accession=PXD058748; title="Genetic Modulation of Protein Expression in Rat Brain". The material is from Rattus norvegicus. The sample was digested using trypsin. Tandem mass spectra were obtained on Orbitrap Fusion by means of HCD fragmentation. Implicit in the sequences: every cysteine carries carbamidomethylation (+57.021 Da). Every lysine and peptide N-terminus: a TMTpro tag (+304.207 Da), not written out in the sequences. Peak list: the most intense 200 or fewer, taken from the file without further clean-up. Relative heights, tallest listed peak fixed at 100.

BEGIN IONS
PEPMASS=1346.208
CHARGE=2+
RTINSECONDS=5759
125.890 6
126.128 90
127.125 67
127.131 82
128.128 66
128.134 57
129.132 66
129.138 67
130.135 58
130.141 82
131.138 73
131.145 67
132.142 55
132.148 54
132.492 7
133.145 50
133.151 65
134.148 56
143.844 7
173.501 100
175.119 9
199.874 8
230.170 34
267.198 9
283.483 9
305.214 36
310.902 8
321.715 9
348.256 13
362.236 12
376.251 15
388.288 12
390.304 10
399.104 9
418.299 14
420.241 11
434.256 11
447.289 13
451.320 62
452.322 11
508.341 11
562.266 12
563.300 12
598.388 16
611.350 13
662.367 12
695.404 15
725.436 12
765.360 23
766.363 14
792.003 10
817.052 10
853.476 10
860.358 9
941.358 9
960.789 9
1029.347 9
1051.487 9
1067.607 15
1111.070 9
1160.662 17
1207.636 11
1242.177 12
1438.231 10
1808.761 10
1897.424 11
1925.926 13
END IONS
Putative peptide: EESDTGQAEFLLLTELCK, fairly high
Formula: C105[13C]14H193N23[15N]4O40S
Bond coverage: 8 of 17
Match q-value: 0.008
Taxon: Rattus norvegicus
Measured neutral mass: 2690.401 Da
Order not fixed by the main ion series: S3-D4, T5-Q7, A8-L12, L13-T14, E15-L16
Peaks accounted for:
451.320,y1
611.350,y2
853.476,y4
1067.607,y6
434.256,b1
563.300,b2
765.360,b4
1051.487,b7
305.214,cleaved tag
126.128,reporter
127.125,reporter
127.131,reporter
128.128,reporter
128.134,reporter
129.132,reporter
129.138,reporter
130.135,reporter
130.141,reporter
131.138,reporter
131.145,reporter
132.142,reporter
132.148,reporter
133.145,reporter
133.151,reporter
134.148,reporter
452.322,y1 M+1
766.363,b4 M+1